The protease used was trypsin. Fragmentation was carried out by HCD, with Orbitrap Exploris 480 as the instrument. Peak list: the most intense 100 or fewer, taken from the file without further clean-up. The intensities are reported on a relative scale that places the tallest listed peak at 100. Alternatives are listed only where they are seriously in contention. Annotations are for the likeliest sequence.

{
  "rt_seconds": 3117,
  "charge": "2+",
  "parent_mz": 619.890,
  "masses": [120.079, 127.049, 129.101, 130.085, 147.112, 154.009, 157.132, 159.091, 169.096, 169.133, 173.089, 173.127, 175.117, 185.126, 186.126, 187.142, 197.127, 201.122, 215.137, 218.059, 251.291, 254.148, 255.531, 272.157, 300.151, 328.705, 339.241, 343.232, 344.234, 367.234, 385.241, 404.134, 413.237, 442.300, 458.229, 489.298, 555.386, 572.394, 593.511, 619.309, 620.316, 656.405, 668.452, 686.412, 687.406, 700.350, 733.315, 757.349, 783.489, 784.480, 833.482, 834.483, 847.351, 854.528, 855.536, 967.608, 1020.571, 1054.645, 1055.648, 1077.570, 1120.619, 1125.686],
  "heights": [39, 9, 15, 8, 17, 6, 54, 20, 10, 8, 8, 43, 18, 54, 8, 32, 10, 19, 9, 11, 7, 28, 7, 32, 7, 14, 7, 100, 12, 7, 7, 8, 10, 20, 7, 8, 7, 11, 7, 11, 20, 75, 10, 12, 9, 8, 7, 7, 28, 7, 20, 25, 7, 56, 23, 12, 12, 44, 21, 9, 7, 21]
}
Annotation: 147.112 = y1 +K; 343.232 = y3 +PV; 442.300 = y4 +V; 555.386 = y5 +L; 783.489 = y7 +DL; 854.528 = y8 +A; 967.608 = y9 +I; 1054.645 = y10 +S; 1125.686 = y11 +A; 185.126 = b2 +IA; 272.157 = b3 +S; 385.241 = b4 +I; 129.101 = y1-H2O; 130.085 = y1-NH3; 254.148 = b3-H2O; 367.234 = b4-H2O; 157.132 = a2; 169.133 = internal-VP-CO; 173.127 = internal-SI-CO; 197.127 = internal-VP; 201.122 = internal-SI; 300.151 = internal-IAD; 413.237 = internal-IADL; 344.234 = y3 isotope; 855.536 = y8 isotope; 1055.648 = y10 isotope
Peptide matches:
* IASIADLLVPVK 0.99
Mods: none
Calculated mass: 1237.7646 Da
Share of listed intensity explained: 57%
Backbone bonds with an ion: 9 of 11
Precursor neutral mass: 1237.765 Da